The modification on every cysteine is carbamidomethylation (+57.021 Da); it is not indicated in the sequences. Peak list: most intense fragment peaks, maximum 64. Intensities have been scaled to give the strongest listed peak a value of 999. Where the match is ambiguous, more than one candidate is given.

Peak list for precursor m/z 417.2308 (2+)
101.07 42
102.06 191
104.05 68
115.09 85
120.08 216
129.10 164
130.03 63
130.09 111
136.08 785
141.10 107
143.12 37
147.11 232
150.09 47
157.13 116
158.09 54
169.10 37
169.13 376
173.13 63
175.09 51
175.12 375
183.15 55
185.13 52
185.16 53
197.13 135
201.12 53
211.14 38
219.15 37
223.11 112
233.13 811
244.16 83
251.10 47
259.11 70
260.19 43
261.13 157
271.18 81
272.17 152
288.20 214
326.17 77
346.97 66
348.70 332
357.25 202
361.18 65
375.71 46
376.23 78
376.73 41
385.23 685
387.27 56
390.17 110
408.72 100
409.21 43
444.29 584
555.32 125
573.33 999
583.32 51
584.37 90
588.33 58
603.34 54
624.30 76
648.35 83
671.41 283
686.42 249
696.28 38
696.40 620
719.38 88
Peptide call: M[Oxidation]LEGVLR
Probability correct: 99%
Calculated mass: 832.4477 Da | Share of listed intensity explained: 47% | Bonds covered: 5 of 6 | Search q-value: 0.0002 | Observed mass: 832.447 Da | Stretches of unproven order: G4-V5
Fragment annotation: 102.06: immonium E, 104.05: immonium M, 158.09: y1-NH3, 175.12: y1, 197.13: b2-CH4SO, 233.13: a2, 261.13: b2, 271.18: y2-NH3, 288.20: y2, 326.17: b3-CH4SO, 385.23: precursor-CH4SO++, 390.17: b3, 408.72: precursor-NH3++, 444.29: y4, 555.32: y5-H2O, 573.33: y5, 686.42: y6

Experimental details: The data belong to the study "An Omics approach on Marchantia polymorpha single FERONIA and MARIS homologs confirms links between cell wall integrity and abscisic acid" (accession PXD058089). The sample analysed here came from Marchantia polymorpha. Recorded for this sample: run type: fraction series; material: thallus with rhizoids; pooled conditions: Tak-1, Tak-2, Mpfer-1, Mpmri-1; extract: strong cation exchange fractionation; fraction: SCX fraction 6. The peptides result from digestion with trypsin. The mass spectrometer used was Q Exactive Plus, with HCD as the fragmentation method.